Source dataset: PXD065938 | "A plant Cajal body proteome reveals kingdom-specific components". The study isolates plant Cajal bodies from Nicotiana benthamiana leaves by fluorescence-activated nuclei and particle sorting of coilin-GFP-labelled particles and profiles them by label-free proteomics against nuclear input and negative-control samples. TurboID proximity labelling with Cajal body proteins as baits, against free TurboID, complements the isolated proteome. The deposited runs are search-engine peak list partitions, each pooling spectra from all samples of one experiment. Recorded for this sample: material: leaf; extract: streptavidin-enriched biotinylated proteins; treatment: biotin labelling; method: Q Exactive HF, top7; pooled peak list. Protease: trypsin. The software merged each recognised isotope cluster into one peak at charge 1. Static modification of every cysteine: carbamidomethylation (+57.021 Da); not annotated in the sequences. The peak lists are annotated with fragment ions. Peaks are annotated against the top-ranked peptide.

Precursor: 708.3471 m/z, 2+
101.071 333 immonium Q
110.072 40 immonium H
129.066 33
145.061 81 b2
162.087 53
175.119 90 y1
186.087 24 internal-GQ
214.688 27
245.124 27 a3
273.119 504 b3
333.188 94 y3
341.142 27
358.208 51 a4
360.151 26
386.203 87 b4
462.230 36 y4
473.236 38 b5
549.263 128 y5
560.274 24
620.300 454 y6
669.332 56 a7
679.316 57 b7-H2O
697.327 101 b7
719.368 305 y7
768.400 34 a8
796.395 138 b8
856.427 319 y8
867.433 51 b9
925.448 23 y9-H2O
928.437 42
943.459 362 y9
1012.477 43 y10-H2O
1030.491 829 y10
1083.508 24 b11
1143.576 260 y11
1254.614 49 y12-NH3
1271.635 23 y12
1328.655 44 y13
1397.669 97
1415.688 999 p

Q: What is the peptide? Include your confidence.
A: SGQISSHVASESAR - 0.99

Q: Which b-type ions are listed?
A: b2, b3, b4, b5, b7, b8, b9 and b11.

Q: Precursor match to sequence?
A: Theory gives m/z 708.3473; the error is then -0.3 ppm.

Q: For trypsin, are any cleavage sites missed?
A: Count: 0.